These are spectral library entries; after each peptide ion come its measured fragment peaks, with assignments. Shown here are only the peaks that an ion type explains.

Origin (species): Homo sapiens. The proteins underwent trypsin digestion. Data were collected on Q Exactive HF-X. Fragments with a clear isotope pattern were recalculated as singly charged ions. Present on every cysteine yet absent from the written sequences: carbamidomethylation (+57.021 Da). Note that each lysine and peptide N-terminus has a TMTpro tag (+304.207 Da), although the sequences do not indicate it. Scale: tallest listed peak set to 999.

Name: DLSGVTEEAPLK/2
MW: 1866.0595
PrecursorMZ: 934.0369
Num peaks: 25
305.214 684 intact tag
420.242 392 b1
451.321 999 y1
505.332 43 a2
533.326 148 b2
564.405 145 y2
620.358 111 b3
661.458 713 y3
677.380 175 b4
732.495 222 y4
748.452 141 a5
776.448 243 b5
859.485 40 b6-H2O
861.537 120 y5
877.497 95 b6
925.030 41 p-H2O 2+
990.580 47 y6
1006.540 181 b7
1091.628 129 y7
1107.587 56 a8
1135.582 363 b8
1206.619 303 b9
1247.718 47 y9
1447.830 51 y11
1867.070 547 p
Estimated confidence: confident

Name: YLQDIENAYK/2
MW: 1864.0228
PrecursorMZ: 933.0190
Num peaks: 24
136.076 121 immonium Y
305.214 595 intact tag
357.177 90 internal-LQD
440.284 283 a1
451.320 999 y1
468.279 684 b1
553.369 58 a2
581.363 320 b2
614.384 372 y2
681.427 52 a3
685.421 202 y3
709.422 256 b3
799.465 208 y4
824.449 832 b4
909.536 59 a5
928.508 172 y5
937.534 258 b5
1041.592 162 y6
1066.575 258 b6
1156.620 118 y7
1180.619 237 b7
1251.654 233 b8
1284.673 70 y8
1414.720 49 b9
Estimated confidence: confident